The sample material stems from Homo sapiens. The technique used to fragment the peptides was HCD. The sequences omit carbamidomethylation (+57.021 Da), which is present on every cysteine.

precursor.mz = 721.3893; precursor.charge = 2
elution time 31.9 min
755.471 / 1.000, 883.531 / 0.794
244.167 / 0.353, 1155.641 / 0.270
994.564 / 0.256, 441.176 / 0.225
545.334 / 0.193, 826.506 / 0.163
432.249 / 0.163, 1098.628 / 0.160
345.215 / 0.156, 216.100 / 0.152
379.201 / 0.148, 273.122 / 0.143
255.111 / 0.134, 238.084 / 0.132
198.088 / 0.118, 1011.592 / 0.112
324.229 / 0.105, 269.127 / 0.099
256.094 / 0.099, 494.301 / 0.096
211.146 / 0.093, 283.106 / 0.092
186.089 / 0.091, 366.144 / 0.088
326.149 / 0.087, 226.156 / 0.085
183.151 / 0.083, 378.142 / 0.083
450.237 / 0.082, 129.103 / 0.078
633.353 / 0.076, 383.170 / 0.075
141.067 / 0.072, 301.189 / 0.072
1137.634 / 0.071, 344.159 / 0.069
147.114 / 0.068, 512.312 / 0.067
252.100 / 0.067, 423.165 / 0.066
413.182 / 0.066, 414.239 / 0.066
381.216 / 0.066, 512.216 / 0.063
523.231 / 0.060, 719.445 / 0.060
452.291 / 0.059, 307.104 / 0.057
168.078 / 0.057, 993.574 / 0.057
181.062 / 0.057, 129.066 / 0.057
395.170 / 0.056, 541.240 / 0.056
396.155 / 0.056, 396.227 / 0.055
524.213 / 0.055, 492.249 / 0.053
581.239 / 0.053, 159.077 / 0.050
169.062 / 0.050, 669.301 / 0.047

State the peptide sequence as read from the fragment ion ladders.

The precursor sits at m/z 721.3893 with charge 2+, so the neutral mass is 1440.764 Da.

y ions: C-terminus first, starting mass water plus a proton (19.018):
y1 147.114: +128.096 = K
y2 244.167: +97.053 = P
y3 345.215: +101.048 = T
y4 432.249: +87.034 = S
y5 545.334: +113.085 = L/I
y7 755.471: +210.137 = tentatively L/I + P, order unknown
y8 826.506: +71.035 = A
y9 883.531: +57.025 = G
y10 1011.592: +128.061 = Q
y11 1098.628: +87.036 = S
y12 1155.641: +57.013 = G
Subtract the last y ion from the whole peptide (MH+): 286.13 = unidentified residues

The b series goes from the N-terminus, and its starting value is a proton (1.007):
b2 159.077: +158.070 = tentatively A + S, or G + T, order unknown
b4 344.159: +185.082 = tentatively A + N, or G + Q, order unknown

Between the cleavages of b 159.077 and y 1155.641, by the precursor mass: 128.06 = Q

These steps get as far as [158.070 Da]QGSQGA[210.137 Da]LSTPK, leaving the gaps open. Leu and Ile weigh the same, so both are written L.

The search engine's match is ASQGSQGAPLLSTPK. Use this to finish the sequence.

AS accounts for the 158.070 gap (calc. 158.069).
PL accounts for the 210.137 gap (calc. 210.137).
The whole peptide comes to 1440.757 Da, against 1440.764 measured.

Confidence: confident
Fragment annotation:
- y7, 755.471
- y9, 883.531
- y2, 244.167
- y12, 1155.641
- y10-NH3, 994.564
- y5, 545.334
- y8, 826.506
- y4, 432.249
- y11, 1098.628
- y3, 345.215
- int(SQ), 216.100
- int(SQG), 273.122
- int(SQG-H2O), 255.111
- int(SQ-H2O), 198.088
- y10, 1011.592
- int(PLL), 324.229
- b3-H2O, 269.127
- int(PL), 211.146
- int(QG), 186.089
- b4-H2O, 326.149
- y2-H2O, 226.156
- int(PL-CO), 183.151
- y1-H2O, 129.103
- y13-H2O++, 633.353
- b2-H2O, 141.067
- y12-H2O, 1137.634
- b4, 344.159
- y1, 147.114
- int(PLLST), 512.312
- b5-H2O, 413.182
- y4-H2O, 414.239
- y10-H2O, 993.574
- int(GA), 129.066
- b6-H2O, 541.240
- b2, 159.077
- b8-H2O, 669.301